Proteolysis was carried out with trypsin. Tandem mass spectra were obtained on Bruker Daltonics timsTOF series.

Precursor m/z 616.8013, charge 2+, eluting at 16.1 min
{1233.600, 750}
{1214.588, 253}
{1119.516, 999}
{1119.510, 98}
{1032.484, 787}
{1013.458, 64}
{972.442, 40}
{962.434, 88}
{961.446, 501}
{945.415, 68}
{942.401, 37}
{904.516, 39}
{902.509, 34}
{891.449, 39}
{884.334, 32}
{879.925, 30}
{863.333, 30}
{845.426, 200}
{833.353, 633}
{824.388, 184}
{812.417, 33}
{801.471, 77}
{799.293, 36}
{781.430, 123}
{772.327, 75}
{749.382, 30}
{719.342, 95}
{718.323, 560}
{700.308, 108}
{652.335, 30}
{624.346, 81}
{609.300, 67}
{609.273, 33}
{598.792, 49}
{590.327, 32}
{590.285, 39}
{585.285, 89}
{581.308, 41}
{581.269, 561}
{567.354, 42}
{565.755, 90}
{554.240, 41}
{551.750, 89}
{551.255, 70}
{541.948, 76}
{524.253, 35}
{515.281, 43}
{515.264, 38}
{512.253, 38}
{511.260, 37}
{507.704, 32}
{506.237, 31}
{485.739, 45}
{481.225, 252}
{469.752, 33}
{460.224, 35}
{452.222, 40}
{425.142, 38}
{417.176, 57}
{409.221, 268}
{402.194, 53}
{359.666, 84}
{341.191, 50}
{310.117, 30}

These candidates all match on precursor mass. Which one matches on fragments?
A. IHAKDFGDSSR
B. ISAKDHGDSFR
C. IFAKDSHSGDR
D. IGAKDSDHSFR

Candidate B.

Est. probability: 99%
Peak identities:
  310.117 int. DHG
  359.666 y6++
  409.221 y3
  417.176 y7++
  425.142 int. DHGD
  452.222 int. AKDH
  481.225 y8++
  506.237 y4-H2O
  515.281 b5
  524.253 y4
  551.255 y10-H2O++
  551.750 y10-NH3++
  581.269 y5
  624.346 a6
  652.335 b6
  700.308 y6-H2O
  718.323 y6
  824.388 b8
  833.353 y7
  961.446 y8
  1032.484 y9
  1119.516 y10